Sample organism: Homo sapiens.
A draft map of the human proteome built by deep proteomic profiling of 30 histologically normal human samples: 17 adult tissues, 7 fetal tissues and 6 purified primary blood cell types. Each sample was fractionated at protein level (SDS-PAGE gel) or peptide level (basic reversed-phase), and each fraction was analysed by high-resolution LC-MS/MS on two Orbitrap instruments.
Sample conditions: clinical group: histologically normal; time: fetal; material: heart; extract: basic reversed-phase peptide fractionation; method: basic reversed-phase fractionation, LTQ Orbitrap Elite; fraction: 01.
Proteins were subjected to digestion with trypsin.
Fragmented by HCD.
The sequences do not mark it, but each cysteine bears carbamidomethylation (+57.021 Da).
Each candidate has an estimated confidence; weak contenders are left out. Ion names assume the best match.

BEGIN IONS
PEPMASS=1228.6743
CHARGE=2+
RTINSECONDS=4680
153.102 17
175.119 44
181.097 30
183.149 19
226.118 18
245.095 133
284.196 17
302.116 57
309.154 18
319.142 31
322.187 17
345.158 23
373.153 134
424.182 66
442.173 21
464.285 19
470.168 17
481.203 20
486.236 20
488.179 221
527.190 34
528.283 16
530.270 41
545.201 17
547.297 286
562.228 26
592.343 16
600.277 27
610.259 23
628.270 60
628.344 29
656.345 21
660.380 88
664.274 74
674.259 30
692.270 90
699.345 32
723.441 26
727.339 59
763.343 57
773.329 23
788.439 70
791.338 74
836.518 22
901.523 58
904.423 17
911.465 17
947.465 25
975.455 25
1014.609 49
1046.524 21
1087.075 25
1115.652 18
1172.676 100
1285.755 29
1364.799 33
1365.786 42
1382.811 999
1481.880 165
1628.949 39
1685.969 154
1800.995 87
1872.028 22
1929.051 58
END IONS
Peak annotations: 153.102 -> b2-H2O+, 175.119 -> y1+, 226.118 -> int PQ, 245.095 -> int PM[Oxidation], 284.196 -> b3+, 302.116 -> int PM[Oxidation]G, 322.187 -> y2+, 373.153 -> int PM[Oxidation]GA, 464.285 -> b5-CH4SO+, 488.179 -> int PM[Oxidation]GAD, 528.283 -> b5+, 530.270 -> y4-NH3+, 545.201 -> int PM[Oxidation]GADG, 547.297 -> y4+, 592.343 -> b7-CH4SO+, 628.344 -> a7+, 656.345 -> b7+, 660.380 -> y5+, 788.439 -> y6+, 901.523 -> y7+, 911.465 -> b10-CH4SO+, 947.465 -> a10+, 975.455 -> b10+, 1014.609 -> y8+, 1087.075 -> y20++, 1115.652 -> y9+, 1172.676 -> y10+, 1285.755 -> y11+, 1364.799 -> y12-H2O+, 1365.786 -> y12-NH3+, 1382.811 -> y12+, 1481.880 -> y13+, 1628.949 -> y14+, 1685.969 -> y15+, 1800.995 -> y16+, 1872.028 -> y17+, 1929.051 -> y18+
Proposed peptide: LGLPM[Oxidation]GADGFVPLGTLLQLPQFR
P(correct): 99%
Elemental formula: C114H182N28O30S
Intensity explained: 77%
Bond coverage: 18 of 22
Neutral mass: 2455.334 Da